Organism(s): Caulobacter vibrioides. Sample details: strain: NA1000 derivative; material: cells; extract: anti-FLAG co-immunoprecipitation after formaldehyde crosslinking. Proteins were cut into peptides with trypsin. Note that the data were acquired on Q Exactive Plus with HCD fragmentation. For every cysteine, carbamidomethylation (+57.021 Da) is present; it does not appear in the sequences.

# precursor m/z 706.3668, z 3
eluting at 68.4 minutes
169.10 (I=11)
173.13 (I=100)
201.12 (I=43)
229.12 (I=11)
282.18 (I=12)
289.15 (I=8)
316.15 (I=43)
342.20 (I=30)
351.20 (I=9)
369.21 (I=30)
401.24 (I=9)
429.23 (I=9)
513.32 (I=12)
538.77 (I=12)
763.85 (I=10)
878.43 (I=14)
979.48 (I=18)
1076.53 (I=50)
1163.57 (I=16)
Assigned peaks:
| m/z | ion |
|---|---|
| 878.43 | y(8) |
| 979.48 | y(9) +T |
| 1076.53 | y(10) +P |
| 538.77 | y(10)++ |
| 1163.57 | y(11) +S |
| 201.12 | b(2) +SI |
| 316.15 | b(3) +D |
| 429.23 | b(4) +I |
| 173.13 | a(2) |
| 401.24 | a(4) |
| 169.10 | internal PA |
| 229.12 | internal ID |
| 282.18 | internal PAL |
| 342.20 | internal IDI |
| 369.21 | internal PALS |
ID: SIDILMPALSPTMEEGTLAK - very likely, 90%
Modifications: none; Molecular formula: C92H157N21O31S2; Calculated monoisotopic mass: 2116.0796 Da; Intensity explained: 91%; Backbone bonds with an ion: 7 of 19; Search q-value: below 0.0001; Protein match: Acetyltransferase component of pyruvate dehydrogenase complex (CCNA_01803, A0A0H3C893); Position in protein: 2-21; Taxon: Caulobacter vibrioides; Measured neutral mass: 2116.079 Da; Order taken from the database: S1-I2, L5-L9, M13-K20